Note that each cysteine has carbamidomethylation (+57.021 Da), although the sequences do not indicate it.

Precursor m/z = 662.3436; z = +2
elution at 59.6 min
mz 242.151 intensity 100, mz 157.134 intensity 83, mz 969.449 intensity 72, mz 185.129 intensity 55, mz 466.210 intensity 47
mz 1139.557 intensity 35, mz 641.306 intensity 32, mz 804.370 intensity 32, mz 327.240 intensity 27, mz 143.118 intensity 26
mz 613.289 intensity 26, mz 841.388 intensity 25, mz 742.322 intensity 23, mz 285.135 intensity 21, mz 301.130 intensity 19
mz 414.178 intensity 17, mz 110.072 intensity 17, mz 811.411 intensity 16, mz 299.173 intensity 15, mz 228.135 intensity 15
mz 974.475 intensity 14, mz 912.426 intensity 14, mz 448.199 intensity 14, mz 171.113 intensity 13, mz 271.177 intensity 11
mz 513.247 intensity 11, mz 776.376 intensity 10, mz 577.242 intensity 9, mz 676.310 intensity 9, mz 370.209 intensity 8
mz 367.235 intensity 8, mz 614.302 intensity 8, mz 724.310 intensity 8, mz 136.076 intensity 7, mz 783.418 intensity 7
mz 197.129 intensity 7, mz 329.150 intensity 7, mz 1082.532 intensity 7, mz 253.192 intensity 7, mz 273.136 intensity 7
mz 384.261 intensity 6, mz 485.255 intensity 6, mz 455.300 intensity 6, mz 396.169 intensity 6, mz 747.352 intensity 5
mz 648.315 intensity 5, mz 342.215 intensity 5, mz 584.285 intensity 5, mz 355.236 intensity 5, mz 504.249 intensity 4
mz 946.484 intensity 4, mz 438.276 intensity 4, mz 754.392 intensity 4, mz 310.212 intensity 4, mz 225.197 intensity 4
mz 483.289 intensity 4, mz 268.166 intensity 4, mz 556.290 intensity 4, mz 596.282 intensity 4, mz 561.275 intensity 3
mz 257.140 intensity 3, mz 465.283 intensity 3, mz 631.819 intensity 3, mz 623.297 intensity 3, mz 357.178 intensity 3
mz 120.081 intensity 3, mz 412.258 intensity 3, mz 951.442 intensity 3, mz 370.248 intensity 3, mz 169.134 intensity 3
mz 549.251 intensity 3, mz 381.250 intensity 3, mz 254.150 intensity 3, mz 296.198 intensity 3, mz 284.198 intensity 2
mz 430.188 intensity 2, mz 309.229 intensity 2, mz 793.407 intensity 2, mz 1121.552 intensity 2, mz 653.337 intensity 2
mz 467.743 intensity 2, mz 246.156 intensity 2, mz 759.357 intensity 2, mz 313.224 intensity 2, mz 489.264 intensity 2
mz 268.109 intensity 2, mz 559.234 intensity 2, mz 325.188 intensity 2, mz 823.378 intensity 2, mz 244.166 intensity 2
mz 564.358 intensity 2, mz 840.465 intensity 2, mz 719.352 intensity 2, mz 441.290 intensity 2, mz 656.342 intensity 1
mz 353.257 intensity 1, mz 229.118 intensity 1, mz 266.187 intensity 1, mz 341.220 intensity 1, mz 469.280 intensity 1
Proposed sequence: ALGLGAVEFHYF
Estimated confidence: almost certain
Modified residues: none
Calculated mass: 1322.6659 Da
Precursor error: +5.1 ppm
Matched intensity: 71%
Protein: tRNA:m(4)X modification enzyme TRM13 homolog (TRMT13, Q9NUP7)
Protein positions: 353-364
Order not shown by the fragments: A1-L2, E8-F9, Y11-F12
Fragment annotation: [(110.07, "imm H"), (120.08, "imm F"), (136.08, "imm Y"), (143.12, "int LG-CO"), (157.13, "a2"), (171.11, "int LG"), (185.13, "b2"), (228.14, "int GLG"), (229.12, "int VE"), (242.15, "b3"), (257.14, "int FH-CO"), (273.14, "int HY-CO"), (284.20, "int LGL"), (285.14, "int FH"), (299.17, "int GLGA"), (301.13, "int HY"), (327.24, "a4"), (329.15, "y2"), (341.22, "int LGLG"), (355.24, "b4"), (357.18, "int GAVE"), (384.26, "a5"), (396.17, "int EFH-H2O"), (412.26, "b5"), (414.18, "int EFH"), (448.20, "y3-H2O"), (455.30, "a6"), (465.28, "b6-H2O"), (466.21, "y3"), (483.29, "b6"), (489.26, "b10-H2O 2+"), (513.25, "int VEFH"), (561.28, "y10-H2O 2+"), (564.36, "b7-H2O"), (577.24, "int EFHY"), (653.34, "p-H2O 2+"), (724.31, "y5-H2O"), (742.32, "y5"), (823.38, "y6-H2O"), (840.47, "b9-H2O"), (841.39, "y6"), (912.43, "y7"), (951.44, "y8-H2O"), (969.45, "y8"), (1082.53, "y9"), (1121.55, "y10-H2O"), (1139.56, "y10")]

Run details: The sample derives from Homo sapiens. Fragmentation type: HCD.